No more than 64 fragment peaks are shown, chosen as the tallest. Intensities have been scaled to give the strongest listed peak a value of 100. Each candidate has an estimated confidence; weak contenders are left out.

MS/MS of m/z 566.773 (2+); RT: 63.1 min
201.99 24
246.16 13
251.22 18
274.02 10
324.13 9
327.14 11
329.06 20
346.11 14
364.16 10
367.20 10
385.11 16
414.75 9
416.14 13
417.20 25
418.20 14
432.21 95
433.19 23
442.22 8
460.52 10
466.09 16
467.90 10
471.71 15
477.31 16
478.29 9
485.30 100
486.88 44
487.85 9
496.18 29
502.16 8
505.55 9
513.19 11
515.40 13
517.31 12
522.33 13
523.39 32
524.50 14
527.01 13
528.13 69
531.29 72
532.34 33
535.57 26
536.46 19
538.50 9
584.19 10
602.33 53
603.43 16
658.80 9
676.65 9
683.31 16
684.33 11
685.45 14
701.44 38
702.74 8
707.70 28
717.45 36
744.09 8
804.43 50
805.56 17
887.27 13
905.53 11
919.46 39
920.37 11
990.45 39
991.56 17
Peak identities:
* 246.16 = y2 +AR
* 432.21 = y3 +W
* 531.29 = y4 +V
* 602.33 = y5 +A
* 717.45 = y6 +D
* 804.43 = y7 +S
* 919.46 = y8 +D
* 990.45 = y9 +A
* 329.06 = b4
* 416.14 = b5 +S
* 701.44 = b8 +DAV
* 513.19 = b6-18
* 584.19 = b7-18
* 683.31 = b8-18
* 433.19 = y3 M+1
* 532.34 = y4 M+1
* 603.43 = y5 M+1
* 805.56 = y7 M+1
* 920.37 = y8 M+1
* 991.56 = y9 M+1
Suggested sequence: AAADSDAVWAR
ID confidence: 99%
Modified residues: none
Chemical formula: C48H73N15O17
Matched intensity: 44%
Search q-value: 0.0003
Measured neutral mass: 1131.531 Da
Residues whose order the peaks leave open: A10-R11

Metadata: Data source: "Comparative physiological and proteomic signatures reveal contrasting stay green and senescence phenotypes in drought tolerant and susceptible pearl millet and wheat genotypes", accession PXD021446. Species in the dataset: Triticum aestivum and [Pennisetum] glaucum subsp. monodii. Digestion: trypsin. Measured on LTQ Orbitrap Elite (CID). Fragment m/z values are accurate only to about 0.5.